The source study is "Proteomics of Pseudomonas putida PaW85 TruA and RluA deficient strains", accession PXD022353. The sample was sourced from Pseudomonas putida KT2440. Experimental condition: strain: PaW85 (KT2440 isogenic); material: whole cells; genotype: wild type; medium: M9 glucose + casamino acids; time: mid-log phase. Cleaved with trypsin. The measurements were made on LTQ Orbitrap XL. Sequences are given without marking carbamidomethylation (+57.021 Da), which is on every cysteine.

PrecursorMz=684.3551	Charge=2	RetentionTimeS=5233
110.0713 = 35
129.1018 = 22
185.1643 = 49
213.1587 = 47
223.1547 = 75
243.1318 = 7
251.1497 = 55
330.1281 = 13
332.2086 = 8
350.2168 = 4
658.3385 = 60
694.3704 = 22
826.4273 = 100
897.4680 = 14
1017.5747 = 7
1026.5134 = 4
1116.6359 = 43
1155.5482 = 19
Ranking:
1) VLEEAPAPGIDEK (prob. 90%)
Modified residues: none | Elemental formula: C60H98N14O22 | Theoretical neutral mass: 1366.6980 Da | Protein's organism: Pseudomonas putida
Peak assignments: 129.10: y1-H2O; 185.16: a2; 213.16: b2; 243.13: int(LE); 330.13: int(EEA); 658.34: y6; 826.43: y8; 897.47: y9; 1026.51: y10; 1155.55: y11